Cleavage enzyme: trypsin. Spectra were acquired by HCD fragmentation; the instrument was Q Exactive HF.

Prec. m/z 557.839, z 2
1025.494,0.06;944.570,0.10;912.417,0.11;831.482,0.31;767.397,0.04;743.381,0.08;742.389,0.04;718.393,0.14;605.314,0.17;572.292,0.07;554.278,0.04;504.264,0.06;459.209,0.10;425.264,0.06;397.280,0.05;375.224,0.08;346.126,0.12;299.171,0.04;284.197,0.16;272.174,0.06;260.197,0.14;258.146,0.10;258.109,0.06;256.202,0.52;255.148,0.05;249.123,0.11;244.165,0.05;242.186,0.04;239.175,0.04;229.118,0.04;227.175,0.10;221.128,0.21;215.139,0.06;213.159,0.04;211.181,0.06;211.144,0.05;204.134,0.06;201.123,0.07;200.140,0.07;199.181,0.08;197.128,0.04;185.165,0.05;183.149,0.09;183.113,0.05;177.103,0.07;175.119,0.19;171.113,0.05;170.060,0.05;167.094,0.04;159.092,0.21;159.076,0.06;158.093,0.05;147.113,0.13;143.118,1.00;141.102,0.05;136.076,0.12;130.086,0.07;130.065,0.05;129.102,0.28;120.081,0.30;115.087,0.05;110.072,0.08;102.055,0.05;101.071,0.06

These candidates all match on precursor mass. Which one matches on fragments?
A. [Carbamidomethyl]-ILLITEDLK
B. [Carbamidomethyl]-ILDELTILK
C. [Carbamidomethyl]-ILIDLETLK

Candidate A.

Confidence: 85%
Marked peaks: 102.055 [imm(E)], 129.102 [y1-H2O], 130.086 [y1-NH3], 143.118 [a1], 147.113 [y1], 171.113 [b1], 197.128 [int. IT-H2O], 199.181 [int. LL-CO], 201.123 [int. DL-CO], 215.139 [int. IT], 227.175 [int. LL], 229.118 [int. DL], 242.186 [y2-H2O], 256.202 [a2], 260.197 [y2], 284.197 [b2], 346.126 [int. TED], 375.224 [y3], 397.280 [b3], 459.209 [int. ITED], 504.264 [y4], 605.314 [y5], 718.393 [y6], 831.482 [y7], 944.570 [y8]